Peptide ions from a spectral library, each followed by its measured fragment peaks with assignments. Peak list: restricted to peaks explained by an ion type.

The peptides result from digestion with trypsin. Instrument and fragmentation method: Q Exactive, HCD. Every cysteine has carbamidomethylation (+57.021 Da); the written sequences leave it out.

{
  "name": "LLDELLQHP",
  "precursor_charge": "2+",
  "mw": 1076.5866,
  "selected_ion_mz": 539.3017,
  "ms2": [[84.045, 44, "immonium E-H2O"], [86.097, 999, "immonium L/I"], [101.072, 39, "immonium Q"], [110.072, 58, "immonium H"], [199.180, 391, "a2"], [227.175, 123, "b2"], [235.120, 39, "y2-H2O"], [253.129, 70, "y2"], [358.161, 56, "internal LDE"], [471.247, 48, "b4"], [494.270, 41, "y4"], [851.424, 138, "y7"], [964.516, 44, "y8"]]
}
Probability: 0.99

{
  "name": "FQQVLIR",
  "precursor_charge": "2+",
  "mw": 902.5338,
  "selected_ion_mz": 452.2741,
  "ms2": [[72.082, 665, "immonium V"], [84.045, 464, "immonium Q-NH3"], [86.097, 999, "immonium L/I"], [101.071, 310, "immonium Q"], [120.081, 707, "immonium F"], [175.119, 371, "y1"], [276.134, 130, "b2"], [401.287, 163, "y3"], [500.354, 145, "y4"], [628.412, 376, "y5"]]
}
Probability: 0.98

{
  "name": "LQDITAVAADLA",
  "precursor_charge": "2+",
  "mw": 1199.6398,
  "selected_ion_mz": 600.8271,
  "ms2": [[84.045, 64, "immonium Q-NH3"], [86.097, 999, "immonium L/I"], [101.071, 66, "immonium Q"], [143.081, 75, "internal AA"], [143.118, 49, "internal AV-CO"], [171.112, 51, "internal AV"], [201.123, 148, "internal DI-CO"], [203.139, 169, "y2"], [229.118, 140, "internal DI"], [242.149, 118, "b2"], [258.108, 346, "internal AAD"], [300.156, 73, "y3-H2O"], [343.197, 86, "internal TAVA"], [357.177, 201, "b3"], [371.197, 113, "y4-H2O"], [401.202, 58, "internal DITA"], [470.263, 53, "b4"], [624.336, 52, "b6-H2O"], [642.346, 162, "b6"], [723.406, 58, "b7-H2O"], [741.414, 151, "b7"], [812.455, 85, "b8"], [998.521, 54, "b10"]]
}
Probability: 0.99

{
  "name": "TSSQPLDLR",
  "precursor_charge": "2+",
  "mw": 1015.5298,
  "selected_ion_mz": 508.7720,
  "ms2": [[74.061, 209, "a1"], [84.045, 128, "immonium Q-NH3"], [86.097, 695, "immonium L/I"], [101.071, 172, "immonium Q"], [158.092, 160, "y1-NH3"], [161.092, 287, "a2"], [171.076, 130, "b2-H2O"], [175.119, 389, "y1"], [189.087, 445, "b2"], [216.098, 205, "internal SQ"], [258.108, 101, "b3-H2O"], [288.203, 428, "y2"], [307.186, 131, "y5++"], [613.366, 999, "y5"], [828.456, 224, "y7"]]
}
Probability: 0.99